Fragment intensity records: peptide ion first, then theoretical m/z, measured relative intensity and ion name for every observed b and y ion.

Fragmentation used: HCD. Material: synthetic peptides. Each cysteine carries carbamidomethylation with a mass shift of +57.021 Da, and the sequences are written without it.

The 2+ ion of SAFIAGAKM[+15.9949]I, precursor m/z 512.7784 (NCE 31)
m/z:132.102 | intensity:5 | assignment:y1
m/z:159.076 | intensity:26 | assignment:b2
m/z:279.137 | intensity:19 | assignment:y2
m/z:306.145 | intensity:95 | assignment:b3
m/z:407.232 | intensity:26 | assignment:y3
m/z:419.229 | intensity:11 | assignment:b4
m/z:478.269 | intensity:9 | assignment:y4
m/z:490.266 | intensity:4 | assignment:b5
m/z:535.291 | intensity:47 | assignment:y5
m/z:547.287 | intensity:2 | assignment:b6
m/z:606.328 | intensity:100 | assignment:y6
m/z:618.325 | intensity:4 | assignment:b7
m/z:719.412 | intensity:28 | assignment:y7
m/z:746.420 | intensity:1 | assignment:b8
m/z:866.480 | intensity:8 | assignment:y8
m/z:893.455 | intensity:3 | assignment:b9

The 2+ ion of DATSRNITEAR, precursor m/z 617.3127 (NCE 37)
m/z:175.119 | intensity:42 | assignment:y1
m/z:187.071 | intensity:15 | assignment:b2
m/z:246.156 | intensity:100 | assignment:y2
m/z:288.119 | intensity:6 | assignment:b3
m/z:375.199 | intensity:6 | assignment:y3
m/z:473.757 | intensity:3 | assignment:y8++
m/z:476.246 | intensity:18 | assignment:y4
m/z:524.281 | intensity:3 | assignment:y9++
m/z:531.252 | intensity:6 | assignment:b5
m/z:559.799 | intensity:91 | assignment:y10++
m/z:589.330 | intensity:9 | assignment:y5
m/z:645.295 | intensity:6 | assignment:b6
m/z:703.373 | intensity:18 | assignment:y6
m/z:758.379 | intensity:6 | assignment:b7
m/z:859.427 | intensity:6 | assignment:b8
m/z:988.469 | intensity:27 | assignment:b9
m/z:1059.506 | intensity:6 | assignment:b10

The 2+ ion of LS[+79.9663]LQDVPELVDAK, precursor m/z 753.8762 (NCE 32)
m/z:147.113 | intensity:11 | assignment:y1
m/z:218.150 | intensity:10 | assignment:y2
m/z:281.090 | intensity:3 | assignment:b2
m/z:333.177 | intensity:15 | assignment:y3
m/z:386.216 | intensity:3 | assignment:y7++
m/z:432.245 | intensity:6 | assignment:y4
m/z:545.329 | intensity:8 | assignment:y5
m/z:674.372 | intensity:5 | assignment:y6
m/z:771.425 | intensity:100 | assignment:y7
m/z:870.493 | intensity:18 | assignment:y8
m/z:985.520 | intensity:31 | assignment:y9
m/z:1113.579 | intensity:11 | assignment:y10
m/z:1226.663 | intensity:4 | assignment:y11

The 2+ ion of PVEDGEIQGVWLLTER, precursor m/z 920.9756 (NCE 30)
m/z:175.119 | intensity:18 | assignment:y1
m/z:197.128 | intensity:60 | assignment:b2
m/z:304.162 | intensity:9 | assignment:y2
m/z:326.171 | intensity:46 | assignment:b3
m/z:405.209 | intensity:34 | assignment:y3
m/z:441.198 | intensity:49 | assignment:b4
m/z:498.219 | intensity:9 | assignment:b5
m/z:518.293 | intensity:31 | assignment:y4
m/z:627.262 | intensity:52 | assignment:b6
m/z:631.377 | intensity:25 | assignment:y5
m/z:740.346 | intensity:25 | assignment:b7
m/z:817.457 | intensity:66 | assignment:y6
m/z:868.405 | intensity:17 | assignment:b8
m/z:872.449 | intensity:3 | assignment:y15++
m/z:916.525 | intensity:12 | assignment:y7
m/z:925.426 | intensity:5 | assignment:b9
m/z:973.547 | intensity:100 | assignment:y8
m/z:1024.495 | intensity:9 | assignment:b10
m/z:1101.605 | intensity:91 | assignment:y9
m/z:1214.689 | intensity:49 | assignment:y10
m/z:1343.732 | intensity:11 | assignment:y11
m/z:1400.753 | intensity:35 | assignment:y12
m/z:1515.780 | intensity:23 | assignment:y13
m/z:1644.823 | intensity:29 | assignment:y14

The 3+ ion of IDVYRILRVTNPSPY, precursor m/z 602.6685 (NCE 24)
m/z:279.134 | intensity:66 | assignment:y2
m/z:672.393 | intensity:12 | assignment:b11++
m/z:764.436 | intensity:100 | assignment:b13++

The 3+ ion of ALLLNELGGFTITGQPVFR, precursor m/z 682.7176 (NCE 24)
m/z:175.119 | intensity:5 | assignment:y1
m/z:185.128 | intensity:17 | assignment:b2
m/z:259.658 | intensity:9 | assignment:y4++
m/z:298.213 | intensity:31 | assignment:b3
m/z:322.187 | intensity:6 | assignment:y2
m/z:402.722 | intensity:8 | assignment:y7++
m/z:411.297 | intensity:8 | assignment:b4
m/z:459.264 | intensity:6 | assignment:y8++
m/z:518.309 | intensity:61 | assignment:y4
m/z:646.367 | intensity:13 | assignment:y5
m/z:654.382 | intensity:10 | assignment:b6
m/z:703.389 | intensity:80 | assignment:y6
m/z:767.466 | intensity:6 | assignment:b7
m/z:804.436 | intensity:100 | assignment:y7
m/z:818.428 | intensity:5 | assignment:y15++
m/z:881.509 | intensity:6 | assignment:b9
m/z:917.520 | intensity:22 | assignment:y8
m/z:1018.568 | intensity:9 | assignment:y9
m/z:1028.578 | intensity:7 | assignment:b10
m/z:1129.625 | intensity:18 | assignment:b11
m/z:1165.636 | intensity:5 | assignment:y10
m/z:1279.679 | intensity:5 | assignment:y12

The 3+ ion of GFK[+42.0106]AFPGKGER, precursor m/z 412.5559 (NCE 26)
m/z:175.119 | intensity:6 | assignment:y1
m/z:205.097 | intensity:12 | assignment:b2
m/z:245.143 | intensity:2 | assignment:y4++
m/z:273.653 | intensity:2 | assignment:y5++
m/z:322.180 | intensity:100 | assignment:y6++
m/z:361.183 | intensity:16 | assignment:y3
m/z:375.203 | intensity:16 | assignment:b3
m/z:395.714 | intensity:30 | assignment:y7++
m/z:431.233 | intensity:30 | assignment:y8++
m/z:446.240 | intensity:5 | assignment:b4
m/z:489.278 | intensity:5 | assignment:y4
m/z:516.285 | intensity:83 | assignment:y9++
m/z:546.299 | intensity:20 | assignment:y5
m/z:593.308 | intensity:2 | assignment:b5
m/z:643.352 | intensity:76 | assignment:y6
m/z:790.421 | intensity:20 | assignment:y7
m/z:861.458 | intensity:8 | assignment:y8